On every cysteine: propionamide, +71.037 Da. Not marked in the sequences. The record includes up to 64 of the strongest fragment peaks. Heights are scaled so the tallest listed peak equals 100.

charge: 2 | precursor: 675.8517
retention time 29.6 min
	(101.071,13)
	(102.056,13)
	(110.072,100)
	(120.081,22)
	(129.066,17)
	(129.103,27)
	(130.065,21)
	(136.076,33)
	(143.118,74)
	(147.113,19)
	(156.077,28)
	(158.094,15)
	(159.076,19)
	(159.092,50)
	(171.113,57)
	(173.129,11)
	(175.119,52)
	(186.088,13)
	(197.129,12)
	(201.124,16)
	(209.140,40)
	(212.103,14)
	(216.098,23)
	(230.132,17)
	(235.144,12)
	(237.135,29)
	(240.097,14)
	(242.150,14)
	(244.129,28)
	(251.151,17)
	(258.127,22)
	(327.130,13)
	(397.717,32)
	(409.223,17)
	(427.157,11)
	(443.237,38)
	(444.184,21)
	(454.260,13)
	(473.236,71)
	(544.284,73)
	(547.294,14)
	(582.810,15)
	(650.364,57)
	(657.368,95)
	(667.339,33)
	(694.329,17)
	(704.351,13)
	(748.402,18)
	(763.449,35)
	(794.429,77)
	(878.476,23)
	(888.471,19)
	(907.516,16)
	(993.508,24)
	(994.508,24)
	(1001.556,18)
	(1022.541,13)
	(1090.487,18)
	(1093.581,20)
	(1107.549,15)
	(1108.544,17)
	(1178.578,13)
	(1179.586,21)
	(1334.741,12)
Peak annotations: [(175.119, "y1 +R"), (443.237, "y4 +PNG"), (544.284, "y5 +T"), (657.368, "y6 +I"), (794.429, "y7 +H"), (397.717, "y7^2+"), (907.516, "y8 +I"), (454.260, "y8^2+"), (1022.541, "y9 +D"), (1093.581, "y10 +A"), (547.294, "y10^2+"), (582.810, "y11^2+ +A"), (258.127, "b2 +WA"), (444.184, "b4 +AD"), (694.329, "b6 +IH"), (158.094, "y1-NH3"), (230.132, "a2"), (667.339, "prec-NH3^2+"), (212.103, "PN internal"), (251.151, "IH internal"), (110.072, "imm H"), (159.092, "imm W")]
Proposed peptide: WAADIHITPNGR (very strong)
Mods: none | Chemical formula: C60H91N19O17 | Monoisotopic mass: 1349.6840 Da | Error: +3.6 ppm | Share of listed intensity explained: 44% | Bonds covered: 9 of 11 | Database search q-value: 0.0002 | Order not shown by the fragments: P9-G11

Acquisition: The protein sample was treated with trypsin for digestion. The experiment used Q Exactive as its mass spectrometer.